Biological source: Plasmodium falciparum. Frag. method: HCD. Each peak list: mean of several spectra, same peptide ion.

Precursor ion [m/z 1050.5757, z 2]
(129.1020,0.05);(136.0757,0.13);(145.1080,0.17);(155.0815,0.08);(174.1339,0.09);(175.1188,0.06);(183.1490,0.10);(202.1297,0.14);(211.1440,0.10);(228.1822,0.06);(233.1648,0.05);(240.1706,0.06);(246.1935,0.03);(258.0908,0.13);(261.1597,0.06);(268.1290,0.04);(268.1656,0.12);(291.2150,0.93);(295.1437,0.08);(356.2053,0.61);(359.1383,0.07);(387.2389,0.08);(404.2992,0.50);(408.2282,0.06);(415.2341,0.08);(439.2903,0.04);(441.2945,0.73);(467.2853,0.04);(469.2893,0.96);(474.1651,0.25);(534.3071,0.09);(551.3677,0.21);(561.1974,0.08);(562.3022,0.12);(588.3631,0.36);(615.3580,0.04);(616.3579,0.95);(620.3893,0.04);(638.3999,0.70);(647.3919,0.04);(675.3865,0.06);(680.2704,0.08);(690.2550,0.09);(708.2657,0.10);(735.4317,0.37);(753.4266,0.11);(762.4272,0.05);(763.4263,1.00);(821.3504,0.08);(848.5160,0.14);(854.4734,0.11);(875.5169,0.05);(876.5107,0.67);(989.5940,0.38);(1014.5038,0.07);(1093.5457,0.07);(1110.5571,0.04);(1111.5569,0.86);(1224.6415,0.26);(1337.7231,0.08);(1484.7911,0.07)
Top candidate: [+144.1021]-GPGLFFILPC[+57.0215]TDSFIK[+144.1021] [confident]
Formula: C95[13C]6H154N20[15N]2O24S | Cleavages seen: 14 of 15 | Order not shown by the fragments: P2-G3
Interpreted peaks:
763.4263  b6
469.2893  b4
616.3579  b5
291.2150  y1
1111.5569  y8
441.2945  a4
638.3999  y4
876.5107  b7
356.2053  b3
404.2992  y2
989.5940  b8
735.4317  a6
588.3631  a5
1224.6415  y9
474.1651  internal PC[+57.0215]TD
551.3677  y3
145.1080  whole tag
202.1297  b1
848.5160  a7
258.0908  internal PC[+57.0215]
268.1656  internal PGL
562.3022  internal PGLFF
753.4266  y5
854.4734  y6
211.1440  internal LP
183.1490  internal LP-CO
708.2657  internal PC[+57.0215]TDSF
174.1339  a1
415.2341  internal PGLF
561.1974  internal PC[+57.0215]TDS
295.1437  internal FF
155.0815  internal PG
1337.7231  y10
1093.5457  y8-H2O
359.1383  internal PC[+57.0215]T
1484.7911  y11
1014.5038  y7
261.1597  internal LF
675.3865  internal PGLFFI
408.2282  internal LFF
233.1648  internal LF-CO
620.3893  y4-H2O